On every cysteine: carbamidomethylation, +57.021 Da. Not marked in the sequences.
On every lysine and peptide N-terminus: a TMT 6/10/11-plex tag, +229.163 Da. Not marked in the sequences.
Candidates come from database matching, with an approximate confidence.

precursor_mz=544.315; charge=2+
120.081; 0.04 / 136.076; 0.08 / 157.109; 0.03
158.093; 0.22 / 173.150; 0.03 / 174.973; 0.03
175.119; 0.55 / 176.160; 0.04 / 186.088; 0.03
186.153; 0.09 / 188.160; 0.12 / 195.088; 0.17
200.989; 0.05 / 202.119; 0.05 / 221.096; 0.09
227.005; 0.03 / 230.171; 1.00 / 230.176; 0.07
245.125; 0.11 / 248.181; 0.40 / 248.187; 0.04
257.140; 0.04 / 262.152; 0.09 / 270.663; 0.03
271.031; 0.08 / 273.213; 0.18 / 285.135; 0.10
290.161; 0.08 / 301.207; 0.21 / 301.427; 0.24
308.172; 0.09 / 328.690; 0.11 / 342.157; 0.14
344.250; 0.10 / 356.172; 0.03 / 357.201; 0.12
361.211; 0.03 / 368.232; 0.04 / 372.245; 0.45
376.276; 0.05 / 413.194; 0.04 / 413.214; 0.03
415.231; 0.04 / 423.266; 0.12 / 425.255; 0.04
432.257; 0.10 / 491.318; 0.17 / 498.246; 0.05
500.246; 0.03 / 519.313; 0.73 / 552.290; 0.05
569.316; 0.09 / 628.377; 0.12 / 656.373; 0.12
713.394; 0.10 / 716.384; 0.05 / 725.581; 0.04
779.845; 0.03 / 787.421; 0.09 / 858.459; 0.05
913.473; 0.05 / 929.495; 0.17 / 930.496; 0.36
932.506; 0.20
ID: AAFHGLSR - 99%
Modifications: only the fixed ones; Elemental formula: C46[13C]4H79N14[15N]O12; Theoretical neutral mass: 1086.6137 Da; Explained intensity: 66%; Backbone bonds with an ion: 7 of 7; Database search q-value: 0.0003; Organism: Mus musculus; Observed mass: 1086.615 Da; Order not fixed by the main ion series: none
Assignments: whole tag = 230.171 | b3 = 519.313 | y1 = 175.119 | b2 = 372.245 | y1-NH3 = 158.093 | b1 = 301.207 | a1 = 273.213 | a3 = 491.318 | internal HG = 195.088 | internal FHG = 342.157 | b5^2 = 357.201 | b4 = 656.373 | a4 = 628.377 | y2-NH3 = 245.125 | b4^2 = 328.690 | a2 = 344.250 | b5 = 713.394 | internal FH = 285.135 | y4 = 432.257 | y5 = 569.316 | y7 = 787.421 | internal HGL = 308.172 | y2 = 262.152 | y6 = 716.384 | y5-NH3 = 552.290 | internal AFHG = 413.194 | immonium F = 120.081 | internal FH-CO = 257.140 | y4-NH3 = 415.231 | internal AFH = 356.172 | y1-H2O = 157.109

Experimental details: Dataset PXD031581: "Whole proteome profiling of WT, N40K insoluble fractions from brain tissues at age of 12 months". Species sampled: Mus musculus. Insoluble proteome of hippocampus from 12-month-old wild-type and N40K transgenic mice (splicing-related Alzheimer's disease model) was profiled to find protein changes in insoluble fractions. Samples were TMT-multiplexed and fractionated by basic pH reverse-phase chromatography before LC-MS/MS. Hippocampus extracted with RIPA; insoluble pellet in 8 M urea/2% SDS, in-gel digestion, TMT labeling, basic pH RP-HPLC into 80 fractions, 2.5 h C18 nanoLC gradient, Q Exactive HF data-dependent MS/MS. Recorded for this sample: run type: fraction series; material: hippocampus; time: 12 months of age; extract: RIPA-insoluble fraction (8 M urea, 2% SDS); tmt mix: wild type and N40K transgenic; fraction: 15. The protease here was trypsin. The instrument in this experiment was Q Exactive HF; ions were fragmented by HCD.